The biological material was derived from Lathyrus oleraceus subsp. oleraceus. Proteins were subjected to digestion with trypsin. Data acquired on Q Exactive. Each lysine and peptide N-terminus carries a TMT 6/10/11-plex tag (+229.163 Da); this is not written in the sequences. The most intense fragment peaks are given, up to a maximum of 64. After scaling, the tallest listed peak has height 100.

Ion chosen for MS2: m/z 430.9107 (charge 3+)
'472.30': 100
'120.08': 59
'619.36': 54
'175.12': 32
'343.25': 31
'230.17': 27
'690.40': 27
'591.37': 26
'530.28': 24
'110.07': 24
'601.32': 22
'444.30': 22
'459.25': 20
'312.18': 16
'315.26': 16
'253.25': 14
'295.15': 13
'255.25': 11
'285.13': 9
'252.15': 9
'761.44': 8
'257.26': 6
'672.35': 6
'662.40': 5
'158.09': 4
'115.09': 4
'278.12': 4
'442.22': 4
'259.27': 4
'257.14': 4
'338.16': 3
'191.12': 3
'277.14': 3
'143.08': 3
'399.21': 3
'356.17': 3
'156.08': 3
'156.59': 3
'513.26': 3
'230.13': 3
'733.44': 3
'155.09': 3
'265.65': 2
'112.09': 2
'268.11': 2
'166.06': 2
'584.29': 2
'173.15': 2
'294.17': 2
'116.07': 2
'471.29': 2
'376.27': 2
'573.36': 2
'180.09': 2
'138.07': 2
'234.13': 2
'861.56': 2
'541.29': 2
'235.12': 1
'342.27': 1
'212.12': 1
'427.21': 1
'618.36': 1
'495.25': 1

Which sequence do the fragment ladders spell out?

The precursor appears at m/z 430.9107 with charge 3+; its neutral mass is 1289.710 Da.

The y series goes from the C-terminus, and its starting value is water plus a proton (19.018):
y1 175.12: +156.10 = R
y2 312.18: +137.06 = H
y3 459.25: +147.07 = F
y4 530.28: +71.03 = A
y5 601.32: +71.04 = A
y6 672.35: +71.03 = A
The whole peptide (MH+) lies 618.37 above the last y ion, matching a stretch that the mass alone does not identify

From a start of one proton (1.007), the b ions read from the N-terminal end:
b1 343.25: +342.24 = L/I with the terminal +229.16
b2 472.30: +129.05 = E
b3 619.36: +147.06 = F
b4 690.40: +71.04 = A
b5 761.44: +71.04 = A

The matched peptide is LEFAAAFHR, calculated mass 1289.708 Da. Note that the steps do not separate L from I.

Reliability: 99%
Peak labels: 110.07 = imm. H, 112.09 = imm. R-NH3, 115.09 = internal AA-CO, 120.08 = imm. F, 143.08 = internal AA, 156.59 = y2++, 158.09 = y1-NH3+, 175.12 = y1+, 230.13 = y3++, 230.17 = whole tag, 257.14 = internal FH-CO, 265.65 = y4++, 285.13 = internal FH, 294.17 = y2-H2O+, 295.15 = y2-NH3+, 312.18 = y2+, 315.26 = a1+, 343.25 = b1+, 356.17 = internal AFH, 427.21 = internal AAFH, 442.22 = y3-NH3+, 444.30 = a2+, 459.25 = y3+, 472.30 = b2+, 513.26 = y4-NH3+, 530.28 = y4+, 584.29 = y5-NH3+, 591.37 = a3+, 601.32 = y5+, 619.36 = b3+, 662.40 = a4+, 672.35 = y6+, 690.40 = b4+, 733.44 = a5+, 761.44 = b5+